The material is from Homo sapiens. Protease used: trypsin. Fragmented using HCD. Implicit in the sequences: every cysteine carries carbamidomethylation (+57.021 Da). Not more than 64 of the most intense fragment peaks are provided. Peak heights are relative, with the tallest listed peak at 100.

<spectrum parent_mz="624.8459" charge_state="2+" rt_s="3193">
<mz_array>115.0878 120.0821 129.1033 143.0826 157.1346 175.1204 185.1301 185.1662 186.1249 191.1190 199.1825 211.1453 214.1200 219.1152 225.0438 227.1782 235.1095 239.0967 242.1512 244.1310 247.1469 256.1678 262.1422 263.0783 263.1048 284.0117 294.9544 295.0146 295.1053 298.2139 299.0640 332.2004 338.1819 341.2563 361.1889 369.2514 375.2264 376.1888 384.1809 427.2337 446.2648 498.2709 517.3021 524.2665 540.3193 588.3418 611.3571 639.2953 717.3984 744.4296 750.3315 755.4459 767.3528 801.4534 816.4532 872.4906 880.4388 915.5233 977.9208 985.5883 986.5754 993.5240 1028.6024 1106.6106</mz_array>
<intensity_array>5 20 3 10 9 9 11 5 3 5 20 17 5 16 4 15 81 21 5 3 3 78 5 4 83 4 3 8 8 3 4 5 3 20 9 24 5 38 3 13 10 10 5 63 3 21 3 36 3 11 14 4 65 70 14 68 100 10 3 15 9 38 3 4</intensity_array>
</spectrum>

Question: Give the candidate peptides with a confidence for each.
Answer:
1) AALIIQN(deam)WYR (99%)

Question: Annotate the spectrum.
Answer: y6 (880.4388), b3 (256.1678), y5 (767.3528), y3 (524.2665), y7 (993.5240), y4 (639.2953), b4 (369.2514), a4 (341.2563), y5-NH3 (750.3315), b2 (143.0826), y1 (175.1204), a2 (115.0878), y8 (1106.6106), y2 (338.1819), internal ALI (298.2139), y5++ (384.1809)